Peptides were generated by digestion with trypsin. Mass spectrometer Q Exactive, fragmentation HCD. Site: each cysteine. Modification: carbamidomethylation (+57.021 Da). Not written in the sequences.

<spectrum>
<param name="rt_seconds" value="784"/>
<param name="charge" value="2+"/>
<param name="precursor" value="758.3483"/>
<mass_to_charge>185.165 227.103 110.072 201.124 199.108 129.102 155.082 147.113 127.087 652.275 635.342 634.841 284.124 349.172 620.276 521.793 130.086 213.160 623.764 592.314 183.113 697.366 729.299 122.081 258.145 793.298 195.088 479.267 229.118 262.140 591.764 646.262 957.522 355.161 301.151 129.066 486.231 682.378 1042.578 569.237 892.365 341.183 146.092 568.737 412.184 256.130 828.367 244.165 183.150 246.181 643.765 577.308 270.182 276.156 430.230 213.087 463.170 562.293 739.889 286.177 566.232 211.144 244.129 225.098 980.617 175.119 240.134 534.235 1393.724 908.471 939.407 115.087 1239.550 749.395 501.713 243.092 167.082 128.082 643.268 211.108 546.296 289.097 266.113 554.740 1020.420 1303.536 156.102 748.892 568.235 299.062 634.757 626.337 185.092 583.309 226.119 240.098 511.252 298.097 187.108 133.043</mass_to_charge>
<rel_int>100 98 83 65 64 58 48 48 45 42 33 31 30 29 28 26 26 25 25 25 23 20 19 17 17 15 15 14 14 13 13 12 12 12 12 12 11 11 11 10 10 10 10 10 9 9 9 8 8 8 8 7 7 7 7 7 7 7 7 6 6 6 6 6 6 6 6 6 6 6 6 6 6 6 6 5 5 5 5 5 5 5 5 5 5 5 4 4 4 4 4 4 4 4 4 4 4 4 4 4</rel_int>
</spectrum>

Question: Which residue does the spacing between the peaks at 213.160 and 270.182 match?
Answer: The interval measures 57.022 and matches glycine (G), residue mass 57.021.

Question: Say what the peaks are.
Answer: y_1 at 147.113; y_2 at 262.140; y_3 at 349.172; y_4 at 486.231; y_5 at 646.262; y_6 at 793.298; y_7 at 892.365; y_8 at 1020.420; y_10++ at 623.764; y_11 at 1303.536; y_11++ at 652.275; b_2 at 213.160; b_3 at 270.182; y_1-H2O at 129.102; y_1-NH3 at 130.086; y_2-H2O at 244.129; y_6-CH4SO at 729.299; y_7-CH4SO at 828.367; y_8-H2O++ at 501.713; y_9-H2O++ at 566.232; y_10-CH4SO++ at 591.764; y_11-CH4SO at 1239.550; y_11-CH4SO++ at 620.276; y_11-H2O++ at 643.268; y_11-NH3++ at 643.765; a_2 at 185.165; int(GPE-H2O) at 266.113; int(GPE) at 284.124; int(PEQ) at 355.161; int(GPEQ) at 412.184; imm H at 110.072; imm C(cam) at 133.043

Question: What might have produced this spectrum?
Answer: LVGPEQVM[+15.9949]CHSDK [0.99]